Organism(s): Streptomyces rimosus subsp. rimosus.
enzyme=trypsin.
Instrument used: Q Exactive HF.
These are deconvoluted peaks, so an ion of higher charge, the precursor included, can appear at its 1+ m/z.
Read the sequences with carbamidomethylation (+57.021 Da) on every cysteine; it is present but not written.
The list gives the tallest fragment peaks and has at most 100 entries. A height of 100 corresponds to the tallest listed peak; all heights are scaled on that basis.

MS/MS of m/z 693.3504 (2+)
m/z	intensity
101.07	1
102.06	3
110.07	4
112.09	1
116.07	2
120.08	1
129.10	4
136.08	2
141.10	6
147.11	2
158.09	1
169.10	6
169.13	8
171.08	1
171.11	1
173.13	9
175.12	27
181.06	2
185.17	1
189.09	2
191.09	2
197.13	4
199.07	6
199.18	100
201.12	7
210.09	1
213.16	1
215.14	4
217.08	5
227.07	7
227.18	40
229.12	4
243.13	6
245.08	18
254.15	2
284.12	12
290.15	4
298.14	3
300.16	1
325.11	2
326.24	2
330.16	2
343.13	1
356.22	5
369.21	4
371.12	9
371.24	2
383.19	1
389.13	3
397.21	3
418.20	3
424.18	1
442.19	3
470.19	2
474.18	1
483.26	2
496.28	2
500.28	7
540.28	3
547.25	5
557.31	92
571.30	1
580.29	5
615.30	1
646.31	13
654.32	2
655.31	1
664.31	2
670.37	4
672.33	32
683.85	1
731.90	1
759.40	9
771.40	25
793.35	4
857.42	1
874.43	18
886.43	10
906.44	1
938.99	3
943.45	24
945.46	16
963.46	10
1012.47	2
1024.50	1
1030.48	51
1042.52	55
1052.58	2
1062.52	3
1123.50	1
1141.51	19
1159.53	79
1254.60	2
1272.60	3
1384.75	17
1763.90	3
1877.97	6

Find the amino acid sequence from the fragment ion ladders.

The 2+ precursor at m/z 693.3504 corresponds to a neutral mass of 1384.686 Da.

y fragments, read from the C-terminus, starting with one water and one proton (19.018):
y1 175.12: +156.10 = R
y2 290.15: +115.03 = D
y4 500.28: +210.13 = possibly L/I + P (order not shown)
y5 557.31: +57.03 = G
y6 672.33: +115.02 = D
y7 771.40: +99.07 = V
y9 943.45: +172.05 = possibly D + G (order not shown)
y10 1030.48: +87.03 = S
y11 1159.53: +129.05 = E
y12 1272.60: +113.07 = L/I
Going from the last y ion to the whole peptide (MH+): 113.09 = L/I

b series, N-terminal residue first, counted from a proton (1.007):
b2 227.18: +226.17 = a mass that would fit L/I + L/I
b3 356.22: +129.04 = E
b? 615.30: +259.08 = possibly C(+57.02) + V, or M + Q (order not shown)

Result: LLES<172.05>VDG<210.13>DR, incomplete where a mass is shown. L stands for leucine or isoleucine, which have the same mass.

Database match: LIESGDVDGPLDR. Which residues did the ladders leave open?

172.05 Da is GD, whose residues add up to 172.048.
210.13 Da is PL, whose residues add up to 210.137.
The peptide's calculated mass is 1384.683 Da.

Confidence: very strong, 99%
What each peak is: 102.06: imm. E, 112.09: imm. R-17, 158.09: y1-17, 175.12: y1, 189.09: internal ES-28, 199.07: internal ES-18, 199.18: a2, 201.12: internal LD-28, 215.14: internal IE-28, 217.08: internal ES, 227.18: b2, 229.12: internal LD, 243.13: internal IE, 290.15: y2, 330.16: internal IES, 356.22: b3, 383.19: internal DGPL, 389.13: internal ESGD, 483.26: y4-17, 500.28: y4, 540.28: y5-17, 557.31: y5, 615.30: b6, 654.32: y6-18, 655.31: y6-17, 672.33: y6, 771.40: y7, 943.45: y9, 1012.47: y10-18, 1030.48: y10, 1141.51: y11-18, 1159.53: y11, 1254.60: y12-18, 1272.60: y12